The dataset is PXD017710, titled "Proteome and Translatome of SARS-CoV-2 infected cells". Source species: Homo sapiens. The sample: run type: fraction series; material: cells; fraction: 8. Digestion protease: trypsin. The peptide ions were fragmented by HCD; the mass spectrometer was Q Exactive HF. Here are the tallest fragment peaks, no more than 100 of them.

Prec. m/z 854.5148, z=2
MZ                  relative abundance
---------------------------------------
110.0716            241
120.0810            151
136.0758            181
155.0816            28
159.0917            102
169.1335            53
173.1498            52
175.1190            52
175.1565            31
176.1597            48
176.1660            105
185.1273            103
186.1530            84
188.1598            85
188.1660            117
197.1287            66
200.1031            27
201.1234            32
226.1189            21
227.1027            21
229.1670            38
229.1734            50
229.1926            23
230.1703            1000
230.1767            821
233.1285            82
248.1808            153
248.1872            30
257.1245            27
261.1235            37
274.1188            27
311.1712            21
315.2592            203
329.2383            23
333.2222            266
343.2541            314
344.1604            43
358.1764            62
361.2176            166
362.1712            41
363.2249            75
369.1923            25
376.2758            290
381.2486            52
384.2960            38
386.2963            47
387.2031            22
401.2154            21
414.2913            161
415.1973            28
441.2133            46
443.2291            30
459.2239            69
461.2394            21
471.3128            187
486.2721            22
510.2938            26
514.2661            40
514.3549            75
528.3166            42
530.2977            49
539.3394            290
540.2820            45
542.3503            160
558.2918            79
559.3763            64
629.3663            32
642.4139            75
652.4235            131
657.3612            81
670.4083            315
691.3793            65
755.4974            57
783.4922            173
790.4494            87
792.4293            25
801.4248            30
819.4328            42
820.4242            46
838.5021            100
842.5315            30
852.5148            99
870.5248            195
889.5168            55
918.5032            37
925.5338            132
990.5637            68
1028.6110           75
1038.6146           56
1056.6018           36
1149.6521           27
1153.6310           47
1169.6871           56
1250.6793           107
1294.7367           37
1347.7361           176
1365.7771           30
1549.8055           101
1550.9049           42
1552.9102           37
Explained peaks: 376.2758 = y1, 539.3394 = y2, 652.4235 = y3, 838.5021 = y4, 925.5338 = y5, 1038.6146 = y6, 1294.7367 = y9, 1365.7771 = y10, 343.2541 = b1, 414.2913 = b2, 471.3128 = b3, 542.3503 = b4, 670.4083 = b5, 783.4922 = b6, 870.5248 = b7, 1056.6018 = b8, 1169.6871 = b9, 1149.6521 = y7-NH3, 852.5148 = b7-H2O, 315.2592 = a1, 386.2963 = a2, 514.3549 = a4, 642.4139 = a5, 755.4974 = a6, 842.5315 = a7, 1028.6110 = a8, 200.1031 = AGA internal, 257.1245 = GAQ internal, 369.1923 = LSW-H2O internal, 387.2031 = LSW internal, 136.0758 = immonium Y, 159.0917 = immonium W, 230.1703 = tag ion
Best hit: (+229.16)-LAGAQLSWLYK(+229.16)
P(correct): 0.99
Mods: a TMT 6/10/11-plex tag on the N-terminus and a TMT 6/10/11-plex tag on K11 | Molecular formula: C76[13C]8H132N16[15N]2O19 | Theoretical neutral mass: 1707.0125 Da | Error: +1.5 ppm | Explained intensity: 49% | Bonds covered: 10 of 10 | Source protein: Putative GTP-binding protein 6 (GTPBP6, O43824) | Location: 470-480 | Species: Homo sapiens | Observed mass: 1707.015 Da | Stretches of unproven order: none